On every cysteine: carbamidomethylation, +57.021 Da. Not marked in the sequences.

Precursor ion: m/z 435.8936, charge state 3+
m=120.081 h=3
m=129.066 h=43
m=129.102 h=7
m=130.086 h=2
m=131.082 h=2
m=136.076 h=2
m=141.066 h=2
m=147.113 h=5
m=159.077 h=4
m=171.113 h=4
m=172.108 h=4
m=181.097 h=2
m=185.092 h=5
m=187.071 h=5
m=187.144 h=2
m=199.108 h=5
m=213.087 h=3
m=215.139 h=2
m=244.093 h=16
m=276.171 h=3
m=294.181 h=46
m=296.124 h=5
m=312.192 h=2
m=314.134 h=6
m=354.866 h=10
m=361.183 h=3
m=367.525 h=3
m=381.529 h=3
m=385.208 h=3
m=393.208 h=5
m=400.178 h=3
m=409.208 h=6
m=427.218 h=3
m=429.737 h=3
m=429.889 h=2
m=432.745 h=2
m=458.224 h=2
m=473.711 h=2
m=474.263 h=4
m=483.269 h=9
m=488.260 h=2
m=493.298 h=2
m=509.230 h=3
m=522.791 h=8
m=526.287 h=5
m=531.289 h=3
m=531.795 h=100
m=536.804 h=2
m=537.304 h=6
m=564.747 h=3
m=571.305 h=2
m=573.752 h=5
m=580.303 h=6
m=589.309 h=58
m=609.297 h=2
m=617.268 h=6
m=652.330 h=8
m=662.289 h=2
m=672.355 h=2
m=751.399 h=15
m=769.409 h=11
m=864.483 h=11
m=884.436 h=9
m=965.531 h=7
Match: GADPTLVDKDFK [secure]
Modified residues: none
Molecular formula: C58H92N14O20
Bonds covered: 10 of 11
Observed mass: 1304.659 Da
Residues whose order the peaks leave open: G1-A2
Interpreted peaks: 120.08 [imm(F)], 129.07 [b2], 129.10 [y1-H2O], 130.09 [y1-NH3], 147.11 [y1], 159.08 [internal-AD-CO], 171.11 [internal-PT-CO], 181.10 [internal-PT-H2O], 185.09 [internal-DP-CO], 187.07 [internal-AD], 187.14 [internal-TL-CO], 199.11 [internal-PT], 213.09 [internal-DP], 215.14 [internal-TL], 244.09 [b3], 276.17 [y2-H2O], 294.18 [y2], 296.12 [internal-DPT-H2O], 312.19 [internal-PTL], 314.13 [internal-DPT], 354.87 [y9+++], 393.21 [y10+++], 409.21 [y3], 427.22 [internal-DPTL], 429.89 [p-H2O+++], 432.75 [y7++], 458.22 [internal-VDKD], 474.26 [y8-H2O++], 483.27 [y8++], 522.79 [y9-H2O++], 526.29 [internal-PTLVD], 531.80 [y9++], 537.30 [y4], 580.30 [y10-H2O++], 589.31 [y10++], 652.33 [y5], 751.40 [y6], 864.48 [y7], 965.53 [y8]

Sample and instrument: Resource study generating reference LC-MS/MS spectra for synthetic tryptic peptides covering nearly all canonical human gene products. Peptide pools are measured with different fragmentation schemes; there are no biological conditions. The sample: run type: standard. The data were collected using HCD fragmentation. Origin: chemical peptide synthesis.